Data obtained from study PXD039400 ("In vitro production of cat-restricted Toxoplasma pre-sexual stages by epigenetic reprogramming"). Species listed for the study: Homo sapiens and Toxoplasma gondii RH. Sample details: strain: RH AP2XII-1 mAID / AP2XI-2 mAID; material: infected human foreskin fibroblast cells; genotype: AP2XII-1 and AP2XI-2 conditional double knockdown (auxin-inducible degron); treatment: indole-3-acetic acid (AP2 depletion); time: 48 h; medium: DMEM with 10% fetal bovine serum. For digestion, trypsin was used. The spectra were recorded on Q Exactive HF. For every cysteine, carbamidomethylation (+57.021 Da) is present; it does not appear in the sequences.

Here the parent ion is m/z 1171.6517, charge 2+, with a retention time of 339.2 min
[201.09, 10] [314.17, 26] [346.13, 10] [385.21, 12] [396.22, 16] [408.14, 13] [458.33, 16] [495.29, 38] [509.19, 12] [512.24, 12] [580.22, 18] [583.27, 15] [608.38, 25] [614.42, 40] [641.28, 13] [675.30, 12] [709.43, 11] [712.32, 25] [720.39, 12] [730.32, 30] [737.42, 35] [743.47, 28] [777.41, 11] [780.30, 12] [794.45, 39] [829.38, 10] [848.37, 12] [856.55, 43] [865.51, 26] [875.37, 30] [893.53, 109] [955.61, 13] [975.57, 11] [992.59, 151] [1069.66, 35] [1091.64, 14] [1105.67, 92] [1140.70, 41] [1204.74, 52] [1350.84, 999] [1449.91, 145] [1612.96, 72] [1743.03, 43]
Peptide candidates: {"AELATDEYVPLANVLEGVVIVK": "confident"}
Calculated monoisotopic mass: 2341.2781 Da; Precursor mass error: +4.6 ppm; Matched intensity: 71%; Bond coverage: 13 of 21; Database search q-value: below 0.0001; Precursor neutral mass: 2341.289 Da
Fragment ions:
y13: 1350.84
y14: 1449.91
y15: 1612.96
y8: 856.55
y11: 1140.70
y6: 614.42
PLANV internal: 495.29
y10: 1069.66
b8-H2O: 875.37
b7: 730.32
y7: 743.47
b3: 314.17
b7-H2O: 712.32
PLANVL internal: 608.38
PLAN internal: 396.22
y4: 458.33
b6-H2O: 583.27
DEY internal: 408.14
y9: 955.61
b4: 385.21
TDEY internal: 509.19
b2: 201.09
TDE internal: 346.13